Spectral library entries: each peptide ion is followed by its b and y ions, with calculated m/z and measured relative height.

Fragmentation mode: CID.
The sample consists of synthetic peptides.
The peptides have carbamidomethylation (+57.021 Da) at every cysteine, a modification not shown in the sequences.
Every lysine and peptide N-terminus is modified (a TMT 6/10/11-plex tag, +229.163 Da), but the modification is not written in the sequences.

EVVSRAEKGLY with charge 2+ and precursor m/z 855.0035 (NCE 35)
<peaks>
359.213	130 = b1
458.281	230 = b2
500.785	30 = b7²⁺
533.316	20 = y7²⁺
557.350	70 = b3
576.832	10 = y8²⁺
626.367	40 = y9²⁺
644.382	50 = b4
675.901	589 = y10²⁺
679.414	270 = b8²⁺
707.925	430 = b9²⁺
709.445	340 = y4
764.467	999 = b10²⁺
800.483	90 = b5
838.487	110 = y5
871.520	30 = b6
909.524	140 = y6
1000.562	280 = b7
1065.625	20 = y7
1152.657	80 = y8
1251.726	80 = y9
1350.794	80 = y10
</peaks>

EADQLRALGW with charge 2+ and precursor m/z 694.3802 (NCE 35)
<peaks>
205.097	20 = y1
262.119	50 = y2
301.674	30 = y5²⁺
358.216	20 = y6²⁺
359.213	160 = b1
430.250	80 = b2
446.240	20 = y4
471.764	140 = b6²⁺
479.759	10 = y8²⁺
507.283	130 = b7²⁺
515.277	20 = y9²⁺
545.277	999 = b3
563.825	180 = b8²⁺
592.335	450 = b9²⁺
602.341	869 = y5
673.335	410 = b4
715.425	150 = y6
786.419	90 = b5
843.484	759 = y7
942.521	30 = b6
958.510	80 = y8
1029.548	180 = y9
1126.642	10 = b8
1183.663	10 = b9
</peaks>

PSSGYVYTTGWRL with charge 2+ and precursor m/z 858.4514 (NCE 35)
<peaks>
414.255	94 = b2
448.735	16 = y7²⁺
501.287	219 = b3
531.304	125 = y4
558.308	109 = b4
579.801	31 = y9²⁺
608.311	31 = y10²⁺
632.352	94 = y5
651.828	31 = y11²⁺
721.372	297 = b5
733.399	140 = y6
792.904	999 = b12²⁺
820.440	515 = b6
896.462	234 = y7
983.504	328 = b7
995.531	156 = y8
1084.551	187 = b8
1158.594	78 = y9
1185.599	140 = b9
1215.616	187 = y10
1242.620	172 = b10
1302.648	109 = y11
1389.680	109 = y12
1428.700	47 = b11
</peaks>

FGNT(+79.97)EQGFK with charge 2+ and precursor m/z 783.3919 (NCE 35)
<peaks>
376.276	250 = y1
377.239	150 = b1
434.260	60 = b2
523.344	110 = y2
548.303	160 = b3
566.766	10 = y7²⁺
580.366	370 = y3
595.276	70 = y8²⁺
708.424	360 = y4
729.317	170 = b4
837.467	999 = y5
858.360	90 = b5
986.418	190 = b6
1018.481	10 = y6
1043.440	60 = b7
1132.524	20 = y7
1189.545	110 = y8
1190.508	170 = b8
</peaks>

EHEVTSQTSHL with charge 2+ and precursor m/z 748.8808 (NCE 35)
<peaks>
269.161	83 = y2
356.193	21 = y3
359.213	42 = b1
457.241	42 = y4
496.272	62 = b2
501.249	21 = y9²⁺
520.764	42 = b7²⁺
569.778	42 = y10²⁺
571.288	42 = b8²⁺
585.299	42 = y5
614.804	42 = b9²⁺
625.314	166 = b3
672.331	62 = y6
683.333	999 = b10²⁺
724.383	83 = b4
773.379	21 = y7
825.430	62 = b5
872.447	42 = y8
1001.490	21 = y9
1040.521	83 = b7
1138.549	42 = y10
1141.569	83 = b8
1228.601	125 = b9
</peaks>

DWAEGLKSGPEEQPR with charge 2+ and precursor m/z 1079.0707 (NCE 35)
<peaks>
345.197	90 = b1
400.230	80 = y3
529.273	120 = y4
531.276	60 = b2
602.314	80 = b3
628.843	20 = y9²⁺
629.863	20 = b7²⁺
685.385	10 = y10²⁺
713.896	250 = y11²⁺
731.356	170 = b4
755.368	80 = y6
778.418	60 = y12²⁺
788.378	80 = b5
812.390	140 = y7
813.936	90 = y13²⁺
814.938	70 = b11²⁺
879.459	100 = b12²⁺
899.422	250 = y8
901.462	80 = b6
906.976	999 = y14²⁺
943.488	110 = b13²⁺
992.015	80 = b14²⁺
1256.680	140 = y9
1258.720	150 = b7
1345.752	70 = b8
1369.764	30 = y10
1402.773	50 = b9
1426.785	260 = y11
1555.828	70 = y12
1626.865	60 = y13
1628.868	90 = b11
1757.911	90 = b12
1812.944	90 = y14
1885.970	50 = b13
1983.022	30 = b14
</peaks>

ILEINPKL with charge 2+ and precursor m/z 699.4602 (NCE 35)
<peaks>
343.254	333 = b1
456.338	355 = b2
489.360	55 = y2
528.337	89 = y7²⁺
585.381	644 = b3
586.413	999 = y3
633.913	100 = b7²⁺
812.508	278 = b5
813.540	599 = y5
942.582	133 = y6
1055.666	166 = y7
</peaks>

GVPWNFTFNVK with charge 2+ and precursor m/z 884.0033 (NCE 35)
<peaks>
287.192	190 = b1
376.276	190 = y1
386.260	440 = b2
475.344	80 = y2
483.313	10 = b3
589.387	150 = y3
669.392	80 = b4
691.377	60 = y9²⁺
736.456	130 = y4
740.911	20 = y10²⁺
783.435	140 = b5
837.503	200 = y5
930.503	80 = b6
984.572	160 = y6
1031.551	60 = b7
1098.615	170 = y7
1178.620	40 = b8
1284.694	50 = y8
1292.662	90 = b9
1381.747	999 = y9
1391.731	110 = b10
1480.815	20 = y10
</peaks>

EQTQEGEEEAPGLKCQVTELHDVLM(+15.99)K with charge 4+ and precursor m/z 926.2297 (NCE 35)
<peaks>
359.213	61 = b1
376.276	182 = y1
487.271	91 = b2
494.278	182 = y6²⁺
523.311	151 = y2
550.820	121 = y7²⁺
573.299	91 = y12³⁺
588.319	91 = b3
636.395	333 = y3
665.866	30 = y9²⁺
715.400	30 = y10²⁺
716.378	212 = b4
735.464	272 = y4
781.437	454 = y16³⁺
805.116	212 = y17³⁺
845.420	333 = b5
848.131	151 = y18³⁺
850.491	454 = y5
859.444	30 = y12²⁺
891.145	242 = y19³⁺
902.442	121 = b6
953.166	151 = y21³⁺
987.549	272 = y6
989.818	999 = b22³⁺
993.015	91 = b14²⁺
1022.841	757 = b23³⁺
1031.484	272 = b7
1038.073	61 = y13²⁺
1038.867	61 = y23³⁺
1072.549	30 = y24³⁺
1073.030	61 = b15²⁺
1094.615	30 = y14²⁺
1100.634	30 = y7
1115.235	30 = y25³⁺
1123.126	61 = y15²⁺
1137.060	151 = b16²⁺
1160.527	212 = b8
1171.652	726 = y16²⁺
1186.594	182 = b17²⁺
1207.171	91 = y17²⁺
1237.118	121 = b18²⁺
1271.692	61 = y18²⁺
1289.569	303 = b9
1301.639	666 = b19²⁺
1330.724	61 = y9
1358.181	726 = b20²⁺
1360.607	515 = b10
1429.792	30 = y10
</peaks>

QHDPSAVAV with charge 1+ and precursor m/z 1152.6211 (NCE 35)
<peaks>
358.229	30 = b1
495.288	80 = b2
543.314	20 = y6
610.315	999 = b3
794.399	30 = b5
795.400	80 = y8
865.437	210 = b6
964.505	500 = b7
1035.542	250 = b8
</peaks>

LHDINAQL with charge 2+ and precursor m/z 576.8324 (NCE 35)
<peaks>
260.160	30 = y2
354.716	10 = b4²⁺
411.737	110 = b5²⁺
445.241	20 = y4
447.256	150 = b6²⁺
480.313	20 = b2
511.285	999 = b7²⁺
558.325	20 = y5
595.340	40 = b3
708.424	90 = b4
822.467	60 = b5
893.504	150 = b6
</peaks>

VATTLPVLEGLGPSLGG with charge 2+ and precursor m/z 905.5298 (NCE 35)
<peaks>
329.239	25 = b1
400.276	50 = b2
430.230	300 = y5
487.251	500 = y6
501.323	25 = b3
600.335	100 = y7
602.371	75 = b4
657.357	450 = y8
715.455	999 = b5
786.399	225 = y9
812.508	25 = b6
911.576	75 = b7
1024.660	275 = b8
1095.604	724 = y12
1153.703	549 = b9
1208.688	25 = y13
1210.724	125 = b10
1323.808	824 = b11
1380.830	549 = b12
1410.784	25 = y15
1481.821	25 = y16
</peaks>

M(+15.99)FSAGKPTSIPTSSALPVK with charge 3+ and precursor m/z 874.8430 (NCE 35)
<peaks>
343.244	10 = y4²⁺
376.276	180 = y1
377.206	60 = b1
475.344	20 = y2
524.274	10 = b2
548.815	100 = b6²⁺
564.845	30 = y9²⁺
572.397	839 = y3
611.306	20 = b3
647.865	50 = b8²⁺
664.903	20 = y11²⁺
682.343	80 = b4
685.481	150 = y4
691.381	340 = b9²⁺
715.427	450 = y12²⁺
739.365	190 = b5
747.923	999 = b10²⁺
756.518	100 = y5
763.953	40 = y13²⁺
796.450	30 = b11²⁺
843.550	180 = y6
846.973	90 = b12²⁺
890.489	20 = b13²⁺
930.582	70 = y7
934.005	110 = b14²⁺
969.524	320 = b15²⁺
971.093	60 = y15²⁺
1006.611	40 = y16²⁺
1026.066	400 = b16²⁺
1031.630	40 = y8
1050.127	30 = y17²⁺
1074.592	30 = b17²⁺
1096.623	50 = b6
1123.662	160 = y18²⁺
1128.683	839 = y9
1241.767	40 = y10
1328.799	20 = y11
1494.839	40 = b10
1526.899	60 = y13
</peaks>

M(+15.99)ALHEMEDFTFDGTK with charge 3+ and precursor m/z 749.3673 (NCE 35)
<peaks>
349.696	53 = b4²⁺
376.276	302 = y1
377.206	79 = b1
414.218	197 = b5²⁺
448.243	39 = b2
477.323	158 = y2
479.738	131 = b6²⁺
522.782	13 = y7²⁺
534.345	749 = y3
544.259	289 = b7²⁺
561.327	79 = b3
580.295	13 = y8²⁺
601.773	986 = b8²⁺
644.817	26 = y9²⁺
649.372	789 = y4
675.307	683 = b9²⁺
698.386	131 = b4
710.337	39 = y10²⁺
725.831	592 = b10²⁺
796.440	723 = y5
799.365	210 = b11²⁺
827.428	66 = b5
843.388	66 = y12²⁺
856.879	999 = b12²⁺
885.389	315 = b13²⁺
897.488	447 = y6
899.930	66 = y13²⁺
935.448	26 = y14²⁺
935.913	302 = b14²⁺
958.469	26 = b6
1044.556	302 = y7
1087.511	13 = b7
1159.583	66 = y8
1202.538	26 = b8
1288.626	39 = y9
1419.666	26 = y10
</peaks>